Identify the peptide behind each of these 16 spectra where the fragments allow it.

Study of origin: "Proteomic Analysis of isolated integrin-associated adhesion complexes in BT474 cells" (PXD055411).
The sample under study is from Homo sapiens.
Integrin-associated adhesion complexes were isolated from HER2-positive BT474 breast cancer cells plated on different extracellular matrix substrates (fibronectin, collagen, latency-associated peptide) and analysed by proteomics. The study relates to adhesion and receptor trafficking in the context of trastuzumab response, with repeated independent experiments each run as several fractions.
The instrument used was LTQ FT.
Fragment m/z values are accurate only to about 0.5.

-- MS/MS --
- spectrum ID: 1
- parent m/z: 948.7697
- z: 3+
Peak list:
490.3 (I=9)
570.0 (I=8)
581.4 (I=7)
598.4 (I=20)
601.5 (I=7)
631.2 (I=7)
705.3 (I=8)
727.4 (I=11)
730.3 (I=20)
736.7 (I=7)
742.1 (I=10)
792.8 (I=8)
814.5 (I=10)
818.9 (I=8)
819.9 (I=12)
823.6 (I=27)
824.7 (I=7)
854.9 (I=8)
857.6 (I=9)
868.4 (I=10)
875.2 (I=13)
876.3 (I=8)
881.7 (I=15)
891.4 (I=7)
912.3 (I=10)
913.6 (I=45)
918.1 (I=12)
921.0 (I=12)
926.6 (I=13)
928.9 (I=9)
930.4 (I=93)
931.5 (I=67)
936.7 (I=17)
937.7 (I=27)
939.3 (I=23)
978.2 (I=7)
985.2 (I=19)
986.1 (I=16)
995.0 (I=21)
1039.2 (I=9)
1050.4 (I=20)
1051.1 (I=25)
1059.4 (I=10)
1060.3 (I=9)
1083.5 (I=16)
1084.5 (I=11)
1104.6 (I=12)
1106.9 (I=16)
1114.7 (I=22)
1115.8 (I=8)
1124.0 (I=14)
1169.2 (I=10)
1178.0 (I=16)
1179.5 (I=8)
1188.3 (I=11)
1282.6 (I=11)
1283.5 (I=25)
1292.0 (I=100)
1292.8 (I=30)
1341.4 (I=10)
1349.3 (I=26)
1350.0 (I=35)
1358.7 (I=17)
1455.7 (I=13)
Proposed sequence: (-17.03)-QNENEEENLDKEQTGN(+0.98)LKQELDDK - 0.45; else (-17.03)-QNENEEEN(+0.98)LDKEQTGNLKQELDDK - 0.20; else (-17.03)-QNENEEENLDKEQ(+0.98)TGNLKQELDDK - 0.20
Protein match: ATP-dependent RNA helicase DDX24 (DDX24, Q9GZR7) | Location: 353-376
Fragment matches under the best match:
490.3  y4
601.5  y5-H2O
631.2  y11^2
727.4  b6
730.3  y6-NH3
881.7  y15^2
928.9  b16^2
995.0  y17^2
1059.4  y18^2
1083.5  b9
1084.5  b9 M+1
1104.6  b19-H2O^2
1124.0  y19^2
1169.2  b20-H2O^2
1178.0  b20^2
1292.0  b22^2
1350.0  b23^2
1455.7  b12

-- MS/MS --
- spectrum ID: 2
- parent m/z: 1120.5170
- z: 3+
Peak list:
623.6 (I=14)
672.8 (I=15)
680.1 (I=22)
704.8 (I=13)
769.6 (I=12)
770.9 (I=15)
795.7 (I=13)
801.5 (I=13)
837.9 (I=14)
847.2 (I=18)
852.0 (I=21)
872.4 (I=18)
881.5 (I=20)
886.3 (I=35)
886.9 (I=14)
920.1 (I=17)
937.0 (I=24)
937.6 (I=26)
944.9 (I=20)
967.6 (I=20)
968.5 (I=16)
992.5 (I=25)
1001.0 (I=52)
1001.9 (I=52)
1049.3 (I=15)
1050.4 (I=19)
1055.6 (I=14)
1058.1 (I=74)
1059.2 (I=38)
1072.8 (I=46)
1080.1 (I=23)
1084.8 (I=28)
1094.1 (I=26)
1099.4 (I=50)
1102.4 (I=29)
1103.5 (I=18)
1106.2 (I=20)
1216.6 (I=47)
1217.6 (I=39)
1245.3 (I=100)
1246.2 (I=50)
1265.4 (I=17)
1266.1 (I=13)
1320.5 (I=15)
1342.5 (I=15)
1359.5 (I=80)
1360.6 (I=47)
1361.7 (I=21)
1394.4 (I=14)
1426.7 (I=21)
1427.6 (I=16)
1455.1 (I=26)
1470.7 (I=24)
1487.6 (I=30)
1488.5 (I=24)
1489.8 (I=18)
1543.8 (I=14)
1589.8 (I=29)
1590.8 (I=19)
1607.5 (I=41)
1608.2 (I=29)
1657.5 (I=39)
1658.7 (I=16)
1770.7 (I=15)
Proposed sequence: unidentified

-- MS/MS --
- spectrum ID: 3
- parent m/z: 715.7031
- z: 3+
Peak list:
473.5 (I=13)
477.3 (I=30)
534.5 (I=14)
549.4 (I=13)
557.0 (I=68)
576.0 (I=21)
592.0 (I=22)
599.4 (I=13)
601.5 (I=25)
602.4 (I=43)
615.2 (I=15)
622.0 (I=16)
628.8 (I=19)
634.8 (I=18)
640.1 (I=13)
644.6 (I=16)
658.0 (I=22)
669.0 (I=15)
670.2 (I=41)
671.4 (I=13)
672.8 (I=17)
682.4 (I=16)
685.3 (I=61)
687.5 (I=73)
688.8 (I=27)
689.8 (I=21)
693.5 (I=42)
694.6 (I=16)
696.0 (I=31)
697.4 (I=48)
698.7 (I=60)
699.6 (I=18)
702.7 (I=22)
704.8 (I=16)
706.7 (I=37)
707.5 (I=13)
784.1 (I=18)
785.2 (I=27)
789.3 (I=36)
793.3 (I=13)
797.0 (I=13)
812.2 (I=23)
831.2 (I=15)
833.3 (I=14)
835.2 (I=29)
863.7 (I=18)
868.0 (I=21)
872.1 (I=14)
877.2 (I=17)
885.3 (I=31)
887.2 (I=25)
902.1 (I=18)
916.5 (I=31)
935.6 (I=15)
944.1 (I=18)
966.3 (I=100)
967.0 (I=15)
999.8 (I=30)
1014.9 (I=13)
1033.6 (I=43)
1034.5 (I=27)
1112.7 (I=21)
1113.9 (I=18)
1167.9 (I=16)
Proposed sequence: unidentified

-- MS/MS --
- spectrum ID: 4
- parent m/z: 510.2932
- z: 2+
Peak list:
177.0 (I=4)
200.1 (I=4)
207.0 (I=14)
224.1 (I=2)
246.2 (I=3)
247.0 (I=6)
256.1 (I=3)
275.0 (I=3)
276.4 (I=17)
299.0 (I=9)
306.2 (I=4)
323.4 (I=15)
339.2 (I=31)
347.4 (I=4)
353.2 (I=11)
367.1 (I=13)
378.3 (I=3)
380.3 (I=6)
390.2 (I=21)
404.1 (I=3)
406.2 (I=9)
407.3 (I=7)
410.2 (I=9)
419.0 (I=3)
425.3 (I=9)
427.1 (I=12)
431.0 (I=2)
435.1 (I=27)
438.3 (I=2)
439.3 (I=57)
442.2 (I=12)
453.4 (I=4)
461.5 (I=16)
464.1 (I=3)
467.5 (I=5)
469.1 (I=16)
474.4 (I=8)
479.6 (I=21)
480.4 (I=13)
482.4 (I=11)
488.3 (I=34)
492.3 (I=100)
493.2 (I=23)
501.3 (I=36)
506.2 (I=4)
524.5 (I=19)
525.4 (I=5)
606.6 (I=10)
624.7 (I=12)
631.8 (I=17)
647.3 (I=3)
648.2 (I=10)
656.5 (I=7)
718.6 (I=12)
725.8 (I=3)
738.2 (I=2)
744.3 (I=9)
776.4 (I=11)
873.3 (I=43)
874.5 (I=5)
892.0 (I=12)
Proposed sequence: none found

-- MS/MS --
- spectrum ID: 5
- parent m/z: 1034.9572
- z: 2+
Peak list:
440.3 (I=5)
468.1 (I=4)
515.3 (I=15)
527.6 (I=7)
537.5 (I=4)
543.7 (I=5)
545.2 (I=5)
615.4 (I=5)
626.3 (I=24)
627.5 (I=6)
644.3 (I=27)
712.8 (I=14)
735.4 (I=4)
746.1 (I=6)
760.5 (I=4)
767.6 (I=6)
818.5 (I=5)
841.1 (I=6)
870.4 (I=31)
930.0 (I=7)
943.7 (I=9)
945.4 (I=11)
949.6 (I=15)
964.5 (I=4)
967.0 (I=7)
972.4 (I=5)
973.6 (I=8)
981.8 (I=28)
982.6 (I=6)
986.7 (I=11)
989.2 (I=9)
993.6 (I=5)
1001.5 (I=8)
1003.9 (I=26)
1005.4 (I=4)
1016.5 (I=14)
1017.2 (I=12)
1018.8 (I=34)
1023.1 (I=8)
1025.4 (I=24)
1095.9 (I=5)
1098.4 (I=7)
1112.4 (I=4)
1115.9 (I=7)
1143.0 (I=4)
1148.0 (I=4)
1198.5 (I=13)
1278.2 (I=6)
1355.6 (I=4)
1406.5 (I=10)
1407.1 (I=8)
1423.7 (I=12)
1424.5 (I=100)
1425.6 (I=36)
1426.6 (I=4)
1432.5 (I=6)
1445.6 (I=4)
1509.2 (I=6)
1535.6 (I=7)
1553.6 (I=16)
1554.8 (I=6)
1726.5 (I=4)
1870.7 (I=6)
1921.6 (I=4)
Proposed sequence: not identified

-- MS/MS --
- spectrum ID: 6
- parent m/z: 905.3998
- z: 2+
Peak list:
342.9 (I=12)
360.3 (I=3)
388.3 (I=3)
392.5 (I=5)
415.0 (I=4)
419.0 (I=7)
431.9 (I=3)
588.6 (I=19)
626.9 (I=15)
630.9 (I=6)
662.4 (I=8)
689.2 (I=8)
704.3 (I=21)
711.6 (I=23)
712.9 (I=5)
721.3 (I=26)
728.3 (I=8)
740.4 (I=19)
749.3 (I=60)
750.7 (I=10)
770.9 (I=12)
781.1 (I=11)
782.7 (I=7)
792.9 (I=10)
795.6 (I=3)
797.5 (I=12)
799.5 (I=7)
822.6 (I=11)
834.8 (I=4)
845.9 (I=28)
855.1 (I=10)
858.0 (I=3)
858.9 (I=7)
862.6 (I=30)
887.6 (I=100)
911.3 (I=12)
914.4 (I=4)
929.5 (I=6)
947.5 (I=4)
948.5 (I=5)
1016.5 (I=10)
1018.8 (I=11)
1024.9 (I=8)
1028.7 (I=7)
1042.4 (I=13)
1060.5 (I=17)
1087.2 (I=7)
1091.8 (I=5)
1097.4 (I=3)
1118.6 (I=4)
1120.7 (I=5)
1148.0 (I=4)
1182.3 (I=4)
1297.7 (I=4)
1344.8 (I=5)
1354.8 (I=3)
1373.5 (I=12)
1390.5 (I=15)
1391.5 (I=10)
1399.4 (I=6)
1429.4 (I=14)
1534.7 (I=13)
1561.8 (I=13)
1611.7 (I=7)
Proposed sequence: unknown

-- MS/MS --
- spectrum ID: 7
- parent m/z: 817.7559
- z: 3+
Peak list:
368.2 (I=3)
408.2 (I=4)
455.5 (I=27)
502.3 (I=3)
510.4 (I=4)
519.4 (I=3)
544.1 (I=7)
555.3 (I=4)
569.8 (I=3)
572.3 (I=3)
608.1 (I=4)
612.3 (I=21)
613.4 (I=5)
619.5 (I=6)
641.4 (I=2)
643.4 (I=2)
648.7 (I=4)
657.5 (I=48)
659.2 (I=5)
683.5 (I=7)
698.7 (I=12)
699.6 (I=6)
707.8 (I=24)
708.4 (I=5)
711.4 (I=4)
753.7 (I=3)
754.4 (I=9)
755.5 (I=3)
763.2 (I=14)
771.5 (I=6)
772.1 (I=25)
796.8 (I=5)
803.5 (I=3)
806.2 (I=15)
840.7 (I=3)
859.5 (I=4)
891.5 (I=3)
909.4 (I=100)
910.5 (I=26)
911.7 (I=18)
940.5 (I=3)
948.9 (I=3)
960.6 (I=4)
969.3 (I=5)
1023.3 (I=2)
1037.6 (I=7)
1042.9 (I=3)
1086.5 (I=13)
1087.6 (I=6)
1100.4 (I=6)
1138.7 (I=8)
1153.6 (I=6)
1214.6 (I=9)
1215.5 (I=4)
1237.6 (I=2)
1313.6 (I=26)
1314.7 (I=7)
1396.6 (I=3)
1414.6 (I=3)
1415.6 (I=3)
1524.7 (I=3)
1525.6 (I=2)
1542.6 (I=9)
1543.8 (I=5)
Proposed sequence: not identified

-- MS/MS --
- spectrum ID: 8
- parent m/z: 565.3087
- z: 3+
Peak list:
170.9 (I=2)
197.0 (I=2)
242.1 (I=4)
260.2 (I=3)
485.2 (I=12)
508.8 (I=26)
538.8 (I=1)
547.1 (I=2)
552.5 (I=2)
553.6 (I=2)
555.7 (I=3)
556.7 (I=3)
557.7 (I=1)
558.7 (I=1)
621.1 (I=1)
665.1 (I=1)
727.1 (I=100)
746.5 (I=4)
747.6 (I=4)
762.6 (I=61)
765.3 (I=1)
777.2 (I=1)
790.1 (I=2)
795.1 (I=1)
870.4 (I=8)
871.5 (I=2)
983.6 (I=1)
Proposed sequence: not identified

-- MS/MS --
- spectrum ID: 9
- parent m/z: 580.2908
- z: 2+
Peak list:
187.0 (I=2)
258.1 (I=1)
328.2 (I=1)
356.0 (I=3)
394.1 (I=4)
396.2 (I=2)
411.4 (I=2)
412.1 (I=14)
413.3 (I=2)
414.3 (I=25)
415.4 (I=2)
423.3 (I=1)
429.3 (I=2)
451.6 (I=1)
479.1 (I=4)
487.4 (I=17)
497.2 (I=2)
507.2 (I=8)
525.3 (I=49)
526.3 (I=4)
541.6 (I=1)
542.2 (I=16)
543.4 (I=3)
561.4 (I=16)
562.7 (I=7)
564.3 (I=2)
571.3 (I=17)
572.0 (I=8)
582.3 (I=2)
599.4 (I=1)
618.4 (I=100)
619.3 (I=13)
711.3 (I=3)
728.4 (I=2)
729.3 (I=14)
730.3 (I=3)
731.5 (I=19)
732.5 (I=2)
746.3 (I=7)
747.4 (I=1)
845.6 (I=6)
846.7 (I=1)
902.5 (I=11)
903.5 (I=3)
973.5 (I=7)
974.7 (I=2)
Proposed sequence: none found

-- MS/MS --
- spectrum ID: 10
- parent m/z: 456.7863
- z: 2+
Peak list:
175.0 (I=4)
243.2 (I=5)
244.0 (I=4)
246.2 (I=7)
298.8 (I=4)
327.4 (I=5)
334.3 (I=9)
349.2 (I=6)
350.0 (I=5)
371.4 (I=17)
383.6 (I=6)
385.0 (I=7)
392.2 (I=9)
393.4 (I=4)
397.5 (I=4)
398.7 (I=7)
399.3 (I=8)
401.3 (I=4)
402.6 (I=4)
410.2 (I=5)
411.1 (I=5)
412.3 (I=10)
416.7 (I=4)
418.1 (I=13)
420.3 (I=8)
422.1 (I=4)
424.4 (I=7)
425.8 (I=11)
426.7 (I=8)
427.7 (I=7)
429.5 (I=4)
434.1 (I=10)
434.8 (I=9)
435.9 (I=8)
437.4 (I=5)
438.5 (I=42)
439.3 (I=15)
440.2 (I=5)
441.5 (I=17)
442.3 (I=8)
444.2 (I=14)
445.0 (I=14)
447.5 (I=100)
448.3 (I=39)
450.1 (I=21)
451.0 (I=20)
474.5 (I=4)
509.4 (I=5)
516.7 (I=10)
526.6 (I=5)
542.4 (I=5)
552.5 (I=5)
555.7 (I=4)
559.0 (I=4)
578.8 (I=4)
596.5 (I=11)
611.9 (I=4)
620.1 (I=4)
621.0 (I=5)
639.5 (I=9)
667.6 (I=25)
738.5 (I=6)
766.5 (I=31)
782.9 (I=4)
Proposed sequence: GGK(+15.99)GLLPVR - 0.65
Fragment matches:
371.4  y3
412.3  b5-NH3
447.5  p-H2O^2
542.4  b6
639.5  b7
738.5  b8

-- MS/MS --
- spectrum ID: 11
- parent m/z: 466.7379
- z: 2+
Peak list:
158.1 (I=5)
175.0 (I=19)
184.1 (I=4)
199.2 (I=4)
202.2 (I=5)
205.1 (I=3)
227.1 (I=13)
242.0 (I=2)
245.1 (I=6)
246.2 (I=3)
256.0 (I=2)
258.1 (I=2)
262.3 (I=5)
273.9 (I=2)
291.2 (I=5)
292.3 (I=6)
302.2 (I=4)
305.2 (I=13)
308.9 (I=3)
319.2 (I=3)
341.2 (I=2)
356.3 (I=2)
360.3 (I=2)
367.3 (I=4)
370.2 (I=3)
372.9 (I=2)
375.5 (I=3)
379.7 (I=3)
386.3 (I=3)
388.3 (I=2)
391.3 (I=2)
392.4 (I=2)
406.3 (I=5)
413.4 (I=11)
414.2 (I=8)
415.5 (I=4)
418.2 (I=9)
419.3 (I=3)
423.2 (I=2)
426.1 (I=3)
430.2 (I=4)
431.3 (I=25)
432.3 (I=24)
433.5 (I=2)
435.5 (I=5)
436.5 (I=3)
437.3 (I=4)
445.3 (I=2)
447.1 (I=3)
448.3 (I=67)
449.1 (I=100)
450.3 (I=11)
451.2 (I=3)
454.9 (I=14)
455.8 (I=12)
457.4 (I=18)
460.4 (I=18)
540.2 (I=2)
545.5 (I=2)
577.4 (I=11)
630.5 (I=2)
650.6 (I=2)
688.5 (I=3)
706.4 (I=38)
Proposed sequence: LLEGEESR - 0.70
Fragment matches:
175.0  y1
199.2  a2
227.1  b2
262.3  y2
356.3  b3
391.3  y3
413.4  b4
577.4  y5
706.4  y6

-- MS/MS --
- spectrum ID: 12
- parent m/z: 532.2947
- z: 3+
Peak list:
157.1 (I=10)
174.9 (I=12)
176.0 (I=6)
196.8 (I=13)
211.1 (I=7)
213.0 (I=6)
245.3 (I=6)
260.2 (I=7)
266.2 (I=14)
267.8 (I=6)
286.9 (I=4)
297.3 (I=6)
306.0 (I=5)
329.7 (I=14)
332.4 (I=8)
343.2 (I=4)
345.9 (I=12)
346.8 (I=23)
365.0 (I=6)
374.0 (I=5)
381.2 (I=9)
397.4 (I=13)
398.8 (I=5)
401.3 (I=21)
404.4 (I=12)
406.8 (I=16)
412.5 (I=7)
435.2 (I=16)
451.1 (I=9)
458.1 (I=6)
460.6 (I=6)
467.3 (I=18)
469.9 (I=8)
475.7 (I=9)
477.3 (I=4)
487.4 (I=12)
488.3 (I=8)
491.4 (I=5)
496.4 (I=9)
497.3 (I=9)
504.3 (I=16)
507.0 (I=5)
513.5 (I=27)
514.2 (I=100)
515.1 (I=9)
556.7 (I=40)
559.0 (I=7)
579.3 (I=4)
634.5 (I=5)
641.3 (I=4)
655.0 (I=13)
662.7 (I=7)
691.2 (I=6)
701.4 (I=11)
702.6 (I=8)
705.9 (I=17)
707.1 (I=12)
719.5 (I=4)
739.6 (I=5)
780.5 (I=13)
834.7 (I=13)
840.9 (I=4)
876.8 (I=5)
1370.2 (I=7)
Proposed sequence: no confident match

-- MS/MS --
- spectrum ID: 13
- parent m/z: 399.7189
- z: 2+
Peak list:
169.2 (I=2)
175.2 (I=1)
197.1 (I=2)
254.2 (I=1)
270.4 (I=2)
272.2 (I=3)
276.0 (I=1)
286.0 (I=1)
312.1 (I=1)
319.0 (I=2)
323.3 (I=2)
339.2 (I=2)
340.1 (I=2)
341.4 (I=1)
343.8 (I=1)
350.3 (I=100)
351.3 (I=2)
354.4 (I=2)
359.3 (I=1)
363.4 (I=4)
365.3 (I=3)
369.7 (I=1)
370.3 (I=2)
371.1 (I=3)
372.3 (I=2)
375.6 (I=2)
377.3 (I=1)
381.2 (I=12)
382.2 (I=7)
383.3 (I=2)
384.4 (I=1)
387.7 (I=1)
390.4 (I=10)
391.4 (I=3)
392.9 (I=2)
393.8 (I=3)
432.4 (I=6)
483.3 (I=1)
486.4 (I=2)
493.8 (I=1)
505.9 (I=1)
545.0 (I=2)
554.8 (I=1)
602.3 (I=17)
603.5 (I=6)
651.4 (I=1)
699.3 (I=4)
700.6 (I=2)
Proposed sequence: VAVPC(+57.02)PR - 0.30; else VPC(+57.02)VAPR - 0.15; else VC(+57.02)PVAPR - 0.10
Fragment matches under the best match:
270.4  b3
272.2  y2
350.3  y6^2
390.4  p-H2O^2
432.4  y3
699.3  y6

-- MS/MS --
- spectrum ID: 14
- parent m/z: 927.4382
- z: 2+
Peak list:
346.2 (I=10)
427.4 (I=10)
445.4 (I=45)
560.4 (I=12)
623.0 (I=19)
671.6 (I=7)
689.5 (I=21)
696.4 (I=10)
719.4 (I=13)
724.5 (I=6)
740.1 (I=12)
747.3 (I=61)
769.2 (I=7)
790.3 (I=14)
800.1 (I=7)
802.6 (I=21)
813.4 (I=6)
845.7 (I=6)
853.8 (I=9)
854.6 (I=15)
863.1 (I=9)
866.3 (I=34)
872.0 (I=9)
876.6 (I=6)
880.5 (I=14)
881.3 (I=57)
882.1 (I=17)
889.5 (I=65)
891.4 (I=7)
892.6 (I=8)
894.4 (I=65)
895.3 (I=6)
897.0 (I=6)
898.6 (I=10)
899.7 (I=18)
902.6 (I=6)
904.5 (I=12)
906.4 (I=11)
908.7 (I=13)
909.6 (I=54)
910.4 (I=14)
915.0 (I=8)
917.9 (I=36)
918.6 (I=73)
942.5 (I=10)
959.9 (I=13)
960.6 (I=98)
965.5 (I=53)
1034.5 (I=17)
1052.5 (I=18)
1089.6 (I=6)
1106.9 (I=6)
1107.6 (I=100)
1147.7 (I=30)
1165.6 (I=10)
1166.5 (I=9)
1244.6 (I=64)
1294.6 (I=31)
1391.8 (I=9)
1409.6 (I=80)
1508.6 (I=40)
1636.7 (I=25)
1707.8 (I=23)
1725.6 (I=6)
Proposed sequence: (-17.03)-QYTSFHFASLEDVQAK - 0.99
Error: -0.7 ppm | Protein match: Serpin B3 (SERPINB3, P29508) | Location: 215-230
Fragment matches:
346.2  y3
445.4  y4 or y8^2
560.4  y5
623.0  y11^2
689.5  y6
696.4  y12^2 or b12-H2O^2
719.4  a6
740.1  y13^2
747.3  b6
790.3  y14^2
802.6  y7
854.6  b15^2
863.1  y15-H2O^2
872.0  y15^2
889.5  y8
894.4  b7
895.3  b7 M+1
918.6  p-H2O^2
942.5  y9-H2O
960.6  y9
965.5  b8
1034.5  b9-H2O
1052.5  b9
1089.6  y10-H2O
1107.6  y10
1165.6  b10
1166.5  b10 M+1
1244.6  y11
1294.6  b11
1391.8  y12
1409.6  b12
1508.6  b13
1636.7  b14
1707.8  b15

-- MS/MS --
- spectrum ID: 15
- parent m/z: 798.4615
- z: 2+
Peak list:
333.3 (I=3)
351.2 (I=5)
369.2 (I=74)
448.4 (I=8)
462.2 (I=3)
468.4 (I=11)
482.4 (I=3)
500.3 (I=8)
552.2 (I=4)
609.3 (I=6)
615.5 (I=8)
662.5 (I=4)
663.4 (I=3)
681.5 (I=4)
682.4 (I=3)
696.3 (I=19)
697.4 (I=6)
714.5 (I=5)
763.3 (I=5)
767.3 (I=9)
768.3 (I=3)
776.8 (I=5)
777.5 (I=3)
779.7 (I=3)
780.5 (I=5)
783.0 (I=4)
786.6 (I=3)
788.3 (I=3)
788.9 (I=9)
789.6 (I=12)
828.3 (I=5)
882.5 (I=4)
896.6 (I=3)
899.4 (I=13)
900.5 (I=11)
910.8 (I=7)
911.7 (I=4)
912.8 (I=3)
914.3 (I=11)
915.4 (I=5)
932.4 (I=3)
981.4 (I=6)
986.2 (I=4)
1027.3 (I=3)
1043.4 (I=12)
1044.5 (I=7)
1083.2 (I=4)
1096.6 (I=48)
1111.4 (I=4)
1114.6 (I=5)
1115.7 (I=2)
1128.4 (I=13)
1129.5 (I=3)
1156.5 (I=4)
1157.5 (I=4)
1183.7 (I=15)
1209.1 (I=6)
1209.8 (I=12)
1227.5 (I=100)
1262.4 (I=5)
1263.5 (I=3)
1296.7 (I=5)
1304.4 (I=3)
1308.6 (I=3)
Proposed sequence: unknown

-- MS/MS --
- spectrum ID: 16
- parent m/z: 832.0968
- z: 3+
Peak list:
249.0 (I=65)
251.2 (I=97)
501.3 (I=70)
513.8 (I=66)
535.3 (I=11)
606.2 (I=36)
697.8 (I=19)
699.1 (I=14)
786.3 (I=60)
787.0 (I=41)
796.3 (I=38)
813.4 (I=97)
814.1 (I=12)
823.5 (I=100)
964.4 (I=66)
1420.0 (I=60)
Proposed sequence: not identified